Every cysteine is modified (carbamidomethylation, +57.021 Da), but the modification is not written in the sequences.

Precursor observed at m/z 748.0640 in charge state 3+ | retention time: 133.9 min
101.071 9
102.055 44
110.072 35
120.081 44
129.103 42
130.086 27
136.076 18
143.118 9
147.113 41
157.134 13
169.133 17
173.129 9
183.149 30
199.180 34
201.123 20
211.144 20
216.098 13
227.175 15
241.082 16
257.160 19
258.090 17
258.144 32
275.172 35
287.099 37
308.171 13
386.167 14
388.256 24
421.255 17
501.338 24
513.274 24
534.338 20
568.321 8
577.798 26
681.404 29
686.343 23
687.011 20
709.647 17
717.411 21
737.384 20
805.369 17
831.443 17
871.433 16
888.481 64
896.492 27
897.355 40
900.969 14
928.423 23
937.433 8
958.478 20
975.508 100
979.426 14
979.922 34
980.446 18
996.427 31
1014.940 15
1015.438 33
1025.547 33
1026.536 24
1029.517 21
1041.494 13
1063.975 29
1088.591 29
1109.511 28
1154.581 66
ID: ILGHLFSQEELSGNSELIQK - firm
Modified residues: none; Elemental formula: C99H160N26O33; Calculated mass: 2241.1641 Da; Share of listed intensity explained: 61%; Protein match: Protein NDRG2 (NDRG2, Q9UN36); Protein's organism: Homo sapiens; Precursor neutral mass: 2241.170 Da
Interpreted peaks: 147.113 = y1 +K | 275.172 = y2 +Q | 388.256 = y3 +I | 501.338 = y4 +L | 717.411 = y6 +SE | 831.443 = y7 +N | 888.481 = y8 +G | 975.508 = y9 +S | 1088.591 = y10 +L | 227.175 = b2 +IL | 421.255 = b4 +GH | 534.338 = b5 +L | 681.404 = b6 +F | 896.492 = b8 +SQ | 1025.547 = b9 +E | 513.274 = b9²⁺ | 1154.581 = b10 +E | 577.798 = b10²⁺ | 871.433 = b16²⁺ | 129.103 = y1-H2O | 130.086 = y1-NH3 | 257.160 = y2-H2O | 258.144 = y2-NH3 | 958.478 = y9-NH3 | 199.180 = a2 | 173.129 = int(LS-CO) | 201.123 = int(LS) | 216.098 = int(SQ) | 308.171 = int(LGH) | 101.071 = imm(Q) | 102.055 = imm(E) | 110.072 = imm(H) | 120.081 = imm(F)

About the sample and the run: Origin (species): Homo sapiens. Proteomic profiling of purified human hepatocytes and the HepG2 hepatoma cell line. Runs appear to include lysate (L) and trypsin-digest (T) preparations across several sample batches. Sample conditions: method: Q Exactive, LC-MS/MS. Fragmentation was carried out by HCD.